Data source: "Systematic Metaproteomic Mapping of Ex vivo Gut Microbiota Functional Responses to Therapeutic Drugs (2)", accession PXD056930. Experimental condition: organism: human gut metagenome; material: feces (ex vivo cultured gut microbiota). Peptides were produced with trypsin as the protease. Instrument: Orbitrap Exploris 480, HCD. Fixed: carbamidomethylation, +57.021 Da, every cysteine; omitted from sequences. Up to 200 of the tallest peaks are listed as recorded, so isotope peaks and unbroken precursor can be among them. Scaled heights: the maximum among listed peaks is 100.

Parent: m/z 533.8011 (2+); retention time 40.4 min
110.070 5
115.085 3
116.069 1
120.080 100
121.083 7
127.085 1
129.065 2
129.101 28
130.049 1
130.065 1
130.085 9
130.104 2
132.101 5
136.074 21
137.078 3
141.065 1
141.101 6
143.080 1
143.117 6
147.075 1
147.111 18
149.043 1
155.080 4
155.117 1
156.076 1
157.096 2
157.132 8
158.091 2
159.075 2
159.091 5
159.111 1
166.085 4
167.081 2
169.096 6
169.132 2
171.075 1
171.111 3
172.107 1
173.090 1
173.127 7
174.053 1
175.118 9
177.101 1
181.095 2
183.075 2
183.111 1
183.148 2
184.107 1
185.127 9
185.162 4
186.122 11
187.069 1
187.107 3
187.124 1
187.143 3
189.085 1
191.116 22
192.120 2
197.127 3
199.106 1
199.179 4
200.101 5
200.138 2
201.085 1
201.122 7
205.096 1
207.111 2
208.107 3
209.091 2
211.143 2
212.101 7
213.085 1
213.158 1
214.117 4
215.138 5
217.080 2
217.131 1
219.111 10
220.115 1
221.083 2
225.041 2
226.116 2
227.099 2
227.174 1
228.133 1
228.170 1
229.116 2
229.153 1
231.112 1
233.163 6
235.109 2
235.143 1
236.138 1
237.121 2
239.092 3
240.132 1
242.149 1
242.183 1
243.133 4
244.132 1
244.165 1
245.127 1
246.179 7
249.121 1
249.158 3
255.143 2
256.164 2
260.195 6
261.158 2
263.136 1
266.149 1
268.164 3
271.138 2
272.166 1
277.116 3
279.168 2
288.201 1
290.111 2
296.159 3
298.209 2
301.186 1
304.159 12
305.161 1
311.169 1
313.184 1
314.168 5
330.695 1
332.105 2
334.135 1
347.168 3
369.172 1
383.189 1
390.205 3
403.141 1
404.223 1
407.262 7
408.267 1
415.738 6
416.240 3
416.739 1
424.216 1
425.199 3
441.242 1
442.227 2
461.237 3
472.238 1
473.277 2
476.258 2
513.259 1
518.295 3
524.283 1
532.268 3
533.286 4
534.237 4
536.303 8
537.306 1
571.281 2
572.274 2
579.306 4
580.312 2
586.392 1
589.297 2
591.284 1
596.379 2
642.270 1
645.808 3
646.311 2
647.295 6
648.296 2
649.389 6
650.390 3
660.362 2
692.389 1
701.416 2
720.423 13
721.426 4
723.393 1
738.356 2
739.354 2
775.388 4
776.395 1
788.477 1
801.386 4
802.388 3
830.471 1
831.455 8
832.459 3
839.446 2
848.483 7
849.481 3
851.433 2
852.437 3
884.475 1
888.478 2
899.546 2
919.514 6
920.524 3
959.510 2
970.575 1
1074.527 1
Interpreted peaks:
| m/z | ion |
|---|---|
| 147.111 | y1 |
| 260.195 | y2 |
| 407.262 | y3 |
| 536.303 | y4 |
| 649.389 | y5 |
| 720.423 | y6 |
| 848.483 | y7 |
| 919.514 | y8 |
| 219.111 | b2 |
| 347.168 | b3 |
| 129.101 | y1-H2O |
| 130.085 | y1-NH3 |
| 242.183 | y2-H2O |
| 518.295 | y4-H2O |
| 830.471 | y7-H2O |
| 831.455 | y7-NH3 |
| 415.738 | y7-H2O++ |
| 191.116 | a2 |
| 157.132 | int(AI-CO) |
| 172.107 | int(AQ-CO) |
| 185.127 | int(AI) |
| 200.101 | int(AQ) |
| 215.138 | int(IE-CO) |
| 233.163 | int(FL-CO) |
| 243.133 | int(IE) |
| 249.121 | int(EF-CO) |
| 261.158 | int(FL) |
| 271.138 | int(AQA) |
| 277.116 | int(EF) |
| 296.159 | int(AIE-H2O) |
| 313.184 | int(QAI) |
| 314.168 | int(AIE) |
| 442.227 | int(QAIE) |
| 461.237 | int(AIEF) |
| 120.080 | F immonium |
| 121.083 | F immonium 13C |
| 192.120 | a2 13C |
| 220.115 | b2 13C |
| 408.267 | y3 13C |
| 416.240 | y7-H2O++ 13C |
| 416.739 | y7-H2O++ 13C2 |
| 537.306 | y4 13C |
| 650.390 | y5 13C |
| 721.426 | y6 13C |
| 832.459 | y7-NH3 13C |
| 849.481 | y7 13C |
| 920.524 | y8 13C |
Top hit: FAQAIEFLK - near certain
Backbone bonds with an ion: 8 of 8; Specificity: one end was not made by the enzyme